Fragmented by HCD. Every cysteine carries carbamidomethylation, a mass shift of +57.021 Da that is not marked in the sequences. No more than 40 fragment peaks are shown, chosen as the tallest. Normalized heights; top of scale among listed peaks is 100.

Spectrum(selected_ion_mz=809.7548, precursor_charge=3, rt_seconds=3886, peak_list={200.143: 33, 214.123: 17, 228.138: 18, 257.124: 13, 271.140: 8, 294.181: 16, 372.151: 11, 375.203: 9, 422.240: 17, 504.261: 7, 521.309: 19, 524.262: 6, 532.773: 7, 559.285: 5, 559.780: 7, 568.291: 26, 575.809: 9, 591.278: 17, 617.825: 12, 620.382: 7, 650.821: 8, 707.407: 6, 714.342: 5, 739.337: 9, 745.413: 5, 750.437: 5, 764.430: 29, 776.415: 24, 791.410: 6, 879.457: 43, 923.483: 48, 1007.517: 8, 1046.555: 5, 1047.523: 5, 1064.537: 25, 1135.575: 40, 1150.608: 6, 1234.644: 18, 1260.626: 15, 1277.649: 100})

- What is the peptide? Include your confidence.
  1) KTENDHINLKVAGQDGSVVQFK (90%)

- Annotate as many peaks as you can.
  879.457 → y8
1135.575 → y11
764.430 → y7
568.291 → y11(2+)
1064.537 → y10
521.309 → y4
1234.644 → y12
422.240 → y3
294.181 → y2
257.124 → int AGQ
617.825 → y12(2+)
372.151 → int AGQD
375.203 → int VQF
1007.517 → y9
504.261 → y9(2+)
620.382 → y5
559.780 → y11-NH3(2+)
532.773 → y10(2+)
707.407 → y6
524.262 → b9-H2O(2+)
559.285 → y11-H2O(2+)
1047.523 → b9-H2O